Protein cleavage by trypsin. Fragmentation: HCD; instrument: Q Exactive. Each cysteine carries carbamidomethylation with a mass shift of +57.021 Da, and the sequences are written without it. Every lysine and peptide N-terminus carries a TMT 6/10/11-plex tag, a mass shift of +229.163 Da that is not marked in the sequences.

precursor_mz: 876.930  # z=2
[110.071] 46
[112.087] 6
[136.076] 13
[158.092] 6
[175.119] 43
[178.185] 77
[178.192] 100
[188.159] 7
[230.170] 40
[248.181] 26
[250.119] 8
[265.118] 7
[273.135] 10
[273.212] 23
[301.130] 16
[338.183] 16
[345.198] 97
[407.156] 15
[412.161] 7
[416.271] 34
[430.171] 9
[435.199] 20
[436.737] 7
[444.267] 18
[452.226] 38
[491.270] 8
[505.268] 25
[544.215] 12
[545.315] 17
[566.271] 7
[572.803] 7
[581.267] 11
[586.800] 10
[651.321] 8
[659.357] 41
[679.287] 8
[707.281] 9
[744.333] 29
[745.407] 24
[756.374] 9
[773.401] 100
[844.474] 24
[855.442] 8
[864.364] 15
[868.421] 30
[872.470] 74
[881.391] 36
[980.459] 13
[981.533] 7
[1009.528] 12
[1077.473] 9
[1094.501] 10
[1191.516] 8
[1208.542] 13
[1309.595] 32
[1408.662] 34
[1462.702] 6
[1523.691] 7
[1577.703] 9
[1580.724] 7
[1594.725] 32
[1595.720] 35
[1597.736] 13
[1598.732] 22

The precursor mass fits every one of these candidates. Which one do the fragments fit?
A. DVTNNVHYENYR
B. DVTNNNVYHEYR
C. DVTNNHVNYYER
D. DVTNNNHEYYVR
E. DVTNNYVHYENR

A, which is DVTNNVHYENYR.

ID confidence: almost certain
Assignments: [(175.12, "y_1"), (338.18, "y_2"), (452.23, "y_3"), (581.27, "y_4"), (744.33, "y_5"), (881.39, "y_6"), (980.46, "y_7"), (1094.50, "y_8"), (1208.54, "y_9"), (1309.60, "y_10"), (1408.66, "y_11"), (345.20, "b_1"), (444.27, "b_2"), (545.32, "b_3"), (659.36, "b_4"), (773.40, "b_5"), (872.47, "b_6"), (1009.53, "b_7"), (505.27, "b_7 2+"), (586.80, "b_8 2+"), (651.32, "b_9 2+"), (158.09, "y_1-NH3"), (435.20, "y_3-NH3"), (864.36, "y_6-NH3"), (1077.47, "y_8-NH3"), (1191.52, "y_9-NH3"), (756.37, "b_5-NH3"), (855.44, "b_6-NH3"), (416.27, "a_2"), (745.41, "a_5"), (844.47, "a_6"), (981.53, "a_7"), (868.42, "prec-NH3 2+"), (273.14, "HY-CO internal"), (301.13, "HY internal"), (407.16, "YEN internal"), (412.16, "HYE-H2O internal"), (430.17, "HYE internal"), (544.22, "HYEN internal"), (110.07, "immonium H"), (112.09, "immonium R-NH3"), (136.08, "immonium Y"), (230.17, "cleaved tag")]